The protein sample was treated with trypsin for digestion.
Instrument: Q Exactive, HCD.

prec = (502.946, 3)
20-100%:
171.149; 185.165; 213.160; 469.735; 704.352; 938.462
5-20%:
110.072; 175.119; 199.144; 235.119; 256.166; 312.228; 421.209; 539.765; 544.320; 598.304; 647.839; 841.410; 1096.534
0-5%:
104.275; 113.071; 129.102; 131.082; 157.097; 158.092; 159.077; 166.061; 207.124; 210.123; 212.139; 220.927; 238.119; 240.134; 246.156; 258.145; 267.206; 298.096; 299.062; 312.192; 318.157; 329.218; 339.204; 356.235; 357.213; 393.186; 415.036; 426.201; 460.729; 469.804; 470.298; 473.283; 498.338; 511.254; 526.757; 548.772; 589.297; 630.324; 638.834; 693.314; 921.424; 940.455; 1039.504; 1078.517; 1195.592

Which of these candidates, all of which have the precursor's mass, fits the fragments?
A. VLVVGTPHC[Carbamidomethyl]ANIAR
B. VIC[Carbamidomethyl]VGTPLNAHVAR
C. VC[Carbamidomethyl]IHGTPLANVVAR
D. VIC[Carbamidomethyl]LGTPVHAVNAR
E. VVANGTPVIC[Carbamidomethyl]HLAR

Best fit: A
b and y ions matched in the spectrum: 17 for A, 5 for B, 2 for C, 4 for D and 3 for E.

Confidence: 99%
Peak assignments: [(175.12, "y1"), (246.16, "y2"), (473.28, "y4"), (544.32, "y5"), (704.35, "y6"), (841.41, "y7"), (421.21, "y7^2"), (938.46, "y8"), (469.74, "y8^2"), (1039.50, "y9"), (1096.53, "y10"), (548.77, "y10^2"), (1195.59, "y11"), (598.30, "y11^2"), (647.84, "y12^2"), (213.16, "b2"), (312.23, "b3"), (158.09, "y1-17"), (511.25, "y9-18^2"), (1078.52, "y10-18"), (539.77, "y10-18^2"), (589.30, "y11-18^2"), (638.83, "y12-18^2"), (185.17, "a2"), (129.10, "int. VG-28"), (131.08, "int. GT-28"), (157.10, "int. VG"), (159.08, "int. GT"), (171.15, "int. VV-28"), (199.14, "int. VV"), (207.12, "int. PH-28"), (235.12, "int. PH"), (240.13, "int. VGT-18"), (256.17, "int. VVG"), (258.15, "int. VGT"), (298.10, "int. HC[Carbamidomethyl]"), (357.21, "int. VVGT"), (393.19, "int. GTPH"), (693.31, "int. PHC[Carbamidomethyl]ANI"), (110.07, "imm H")]